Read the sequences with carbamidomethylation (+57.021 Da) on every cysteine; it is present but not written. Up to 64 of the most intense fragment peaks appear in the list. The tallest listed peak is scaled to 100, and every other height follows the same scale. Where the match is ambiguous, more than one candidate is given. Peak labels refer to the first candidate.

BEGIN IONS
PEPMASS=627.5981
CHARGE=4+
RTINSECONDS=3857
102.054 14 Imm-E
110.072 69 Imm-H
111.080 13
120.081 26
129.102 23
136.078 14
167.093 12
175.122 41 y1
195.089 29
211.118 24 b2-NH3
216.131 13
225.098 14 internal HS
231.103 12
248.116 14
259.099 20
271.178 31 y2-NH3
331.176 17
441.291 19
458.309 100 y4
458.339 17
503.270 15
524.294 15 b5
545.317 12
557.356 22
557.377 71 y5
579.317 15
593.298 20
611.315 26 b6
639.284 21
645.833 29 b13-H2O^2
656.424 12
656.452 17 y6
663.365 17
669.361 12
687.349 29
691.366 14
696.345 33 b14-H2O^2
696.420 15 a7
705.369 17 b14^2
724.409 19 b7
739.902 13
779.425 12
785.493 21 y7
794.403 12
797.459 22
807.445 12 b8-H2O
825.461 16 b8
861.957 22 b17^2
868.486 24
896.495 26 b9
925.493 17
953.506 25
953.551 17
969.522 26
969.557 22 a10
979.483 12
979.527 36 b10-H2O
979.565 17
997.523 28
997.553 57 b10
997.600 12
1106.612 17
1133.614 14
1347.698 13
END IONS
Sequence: ARPQASLTATHSSTLAEEVVGLLR
Match confidence: 99%
Close rivals: none close
Mods: none; Calculated monoisotopic mass: 2506.3503 Da; Mass error: +5.2 ppm; Observed mass: 2506.363 Da; Order taken from the database: A1-A5, H11-T14, L15-E17, G21-L23

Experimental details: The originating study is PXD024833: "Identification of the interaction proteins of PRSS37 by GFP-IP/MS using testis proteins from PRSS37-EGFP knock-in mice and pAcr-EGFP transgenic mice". The origin of the sample is Mus musculus. Conditions of this sample: material: testis; genotype: PRSS37-EGFP knock-in heterozygous; extract: anti-GFP immunoprecipitation. Cleaved with trypsin. Acquisition instrument: TripleTOF 5600.